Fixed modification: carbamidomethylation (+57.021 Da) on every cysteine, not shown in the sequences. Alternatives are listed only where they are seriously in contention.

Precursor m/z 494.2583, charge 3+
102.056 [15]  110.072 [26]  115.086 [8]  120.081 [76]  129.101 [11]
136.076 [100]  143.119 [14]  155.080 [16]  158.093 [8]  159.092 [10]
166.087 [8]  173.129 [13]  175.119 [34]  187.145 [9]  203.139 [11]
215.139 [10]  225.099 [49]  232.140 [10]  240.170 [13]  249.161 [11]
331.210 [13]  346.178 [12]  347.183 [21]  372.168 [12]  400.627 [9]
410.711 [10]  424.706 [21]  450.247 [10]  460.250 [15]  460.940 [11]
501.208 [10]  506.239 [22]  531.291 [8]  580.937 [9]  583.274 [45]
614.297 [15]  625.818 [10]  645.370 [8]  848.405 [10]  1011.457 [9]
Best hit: SHFELPHYPGLLA
Certainty: 99%
Modified residues: none; Calculated monoisotopic mass: 1479.7510 Da; Error: +1.4 ppm; Explained intensity: 56%; Bonds covered: 8 of 12; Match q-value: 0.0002; Species: Homo sapiens
Fragment annotation: y2 = 203.139, b2 = 225.099, b3 = 372.168, b4 = 501.208, b5 = 614.297, b7 = 848.405, b7(2+) = 424.706, b8(2+) = 506.239, b10(2+) = 583.274, imm. E = 102.056, imm. H = 110.072, imm. F = 120.081, imm. Y = 136.076

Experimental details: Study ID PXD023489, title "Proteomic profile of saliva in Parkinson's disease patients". The sample was prepared from Homo sapiens. Saliva in urea buffer, reduced with TCEP, alkylated with IAA, SP3 bead cleanup, trypsin/Lys-C digestion; nanoAcquity BEH C18 nanoLC (160 min gradient) coupled to Q Exactive, data-dependent top-12, label-free. The sample: material: saliva. Proteolysis: trypsin. The mass spectrometer used for acquisition was Q Exactive.